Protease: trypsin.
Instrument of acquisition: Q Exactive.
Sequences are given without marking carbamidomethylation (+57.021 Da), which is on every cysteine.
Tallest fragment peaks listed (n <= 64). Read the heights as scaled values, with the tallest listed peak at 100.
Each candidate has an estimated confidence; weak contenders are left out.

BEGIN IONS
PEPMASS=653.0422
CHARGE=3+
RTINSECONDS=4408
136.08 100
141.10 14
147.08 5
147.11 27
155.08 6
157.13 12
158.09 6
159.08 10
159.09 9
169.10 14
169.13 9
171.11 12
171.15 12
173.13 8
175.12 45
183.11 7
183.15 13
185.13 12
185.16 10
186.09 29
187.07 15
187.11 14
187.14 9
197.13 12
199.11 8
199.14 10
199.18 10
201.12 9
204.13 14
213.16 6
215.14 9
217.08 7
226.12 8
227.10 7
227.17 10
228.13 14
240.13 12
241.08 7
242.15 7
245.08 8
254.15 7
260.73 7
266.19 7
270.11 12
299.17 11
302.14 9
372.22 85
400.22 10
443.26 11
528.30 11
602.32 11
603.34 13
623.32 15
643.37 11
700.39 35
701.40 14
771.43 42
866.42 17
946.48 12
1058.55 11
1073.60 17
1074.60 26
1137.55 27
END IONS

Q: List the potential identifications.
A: ANITKPVVSYIAGVTAPAGK, 99%

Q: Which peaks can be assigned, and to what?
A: y(1) 147.11; y(2) 204.13; y(4) 372.22; y(5) 443.26; y(7) 643.37; y(8) 700.39; y(9) 771.43; b(2) 186.09; b(3) 299.17; b(4) 400.22; b(10) 1073.60; y(2)-NH3 187.11; b(10)-H2O++ 528.30; a(2) 158.09; internal-AP-CO 141.10; internal-IA-CO 157.13; internal-AP 169.10; internal-PV-CO 169.13; internal-VV-CO 171.15; internal-VT-CO 173.13; internal-VT-H2O 183.11; internal-IA 185.13; internal-IT-CO 187.14; internal-PV 197.13; internal-VV 199.14; internal-VT 201.12; internal-IT 215.14; internal-PAG 226.12; internal-NI 228.13; internal-APA 240.13; internal-IAG 242.15; imm. Y 136.08

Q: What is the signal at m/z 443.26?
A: It is y(5) at m/z 443.26: the last 5 residues (APAGK), charge 1+.